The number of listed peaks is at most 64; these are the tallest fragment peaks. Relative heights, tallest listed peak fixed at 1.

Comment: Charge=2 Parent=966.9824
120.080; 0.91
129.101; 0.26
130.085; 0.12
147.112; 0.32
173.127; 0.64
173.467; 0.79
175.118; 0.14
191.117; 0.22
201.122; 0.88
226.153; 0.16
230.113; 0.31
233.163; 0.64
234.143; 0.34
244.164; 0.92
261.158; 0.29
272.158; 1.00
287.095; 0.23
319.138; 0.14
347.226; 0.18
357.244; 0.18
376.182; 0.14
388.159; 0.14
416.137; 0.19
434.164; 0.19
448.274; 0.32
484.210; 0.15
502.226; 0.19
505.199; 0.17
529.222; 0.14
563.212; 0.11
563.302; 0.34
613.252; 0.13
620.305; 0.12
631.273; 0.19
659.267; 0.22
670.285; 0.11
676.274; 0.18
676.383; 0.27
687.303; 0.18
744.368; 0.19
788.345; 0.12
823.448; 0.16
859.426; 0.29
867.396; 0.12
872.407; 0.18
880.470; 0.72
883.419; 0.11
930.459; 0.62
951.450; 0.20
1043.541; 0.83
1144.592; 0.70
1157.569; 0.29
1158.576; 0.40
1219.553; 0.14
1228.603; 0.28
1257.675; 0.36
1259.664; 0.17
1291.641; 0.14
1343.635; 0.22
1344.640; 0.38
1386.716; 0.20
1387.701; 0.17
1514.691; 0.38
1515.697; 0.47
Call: SLAFGNDANYGFLDTLSK
Assignment confidence: strong, 90%
Not ruled out: none
Chemical formula: C87H129N21O29; Calculated mass: 1931.9265 Da; Mass error: +12.3 ppm; Cleavages seen: 15 of 17; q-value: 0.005; Precursor neutral mass: 1931.950 Da; Order not shown by the fragments: S1-L2, G5-N6
Annotated peaks:
mz,ion
272.158,b3
244.164,a3
120.080,immonium F
201.122,b2
1043.541,y9
880.470,y8
173.127,a2
233.163,int FL-CO
1515.697,y14 iso1
1158.576,y10 iso1
1514.691,y14
563.302,y5
234.143,y2
147.112,y1
448.274,y4
1157.569,y10
261.158,int FL
1228.603,y11
676.383,y6
129.101,y1-H2O
287.095,int GND
1343.635,y12
434.164,int FGND
687.303,b7-H2O
347.226,y3
823.448,y7
376.182,int FLD
319.138,int FGN
130.085,y1-NH3

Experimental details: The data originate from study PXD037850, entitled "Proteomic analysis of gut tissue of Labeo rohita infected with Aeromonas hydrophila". Sample organism: Labeo rohita. Experimental condition: material: intestine tissue; treatment: vehicle (PBS injection); time: 48 hours post infection. Peptides were generated by digestion with trypsin. Mass spectrometer Orbitrap Fusion, fragmentation HCD.